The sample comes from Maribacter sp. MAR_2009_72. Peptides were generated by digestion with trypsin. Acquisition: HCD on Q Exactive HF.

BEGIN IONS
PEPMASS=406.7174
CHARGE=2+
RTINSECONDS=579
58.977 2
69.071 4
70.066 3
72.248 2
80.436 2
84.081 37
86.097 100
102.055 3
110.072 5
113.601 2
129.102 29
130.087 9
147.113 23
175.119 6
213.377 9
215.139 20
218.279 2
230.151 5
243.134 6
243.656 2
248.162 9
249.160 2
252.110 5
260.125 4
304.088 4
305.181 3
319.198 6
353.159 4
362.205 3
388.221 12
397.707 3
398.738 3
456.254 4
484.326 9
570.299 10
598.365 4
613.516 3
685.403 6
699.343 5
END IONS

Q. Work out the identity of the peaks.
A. 84.08 -> K-NH3 immonium | 86.10 -> L/I immonium | 102.06 -> E immonium | 110.07 -> H immonium | 129.10 -> y1-H2O | 130.09 -> y1-NH3 | 147.11 -> y1 | 215.14 -> a2 | 243.13 -> b2 | 252.11 -> int. NH | 319.20 -> y3 | 353.16 -> int. NHT | 397.71 -> precursor-H2O 2+ | 456.25 -> y4 | 570.30 -> y5 | 699.34 -> y6

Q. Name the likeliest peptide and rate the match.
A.
- IENHTAK (95%)

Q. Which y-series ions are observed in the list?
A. y1, y3, y4, y5 and y6.

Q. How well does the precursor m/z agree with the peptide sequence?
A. Error in ppm: +1.8 (calculated m/z 406.7167).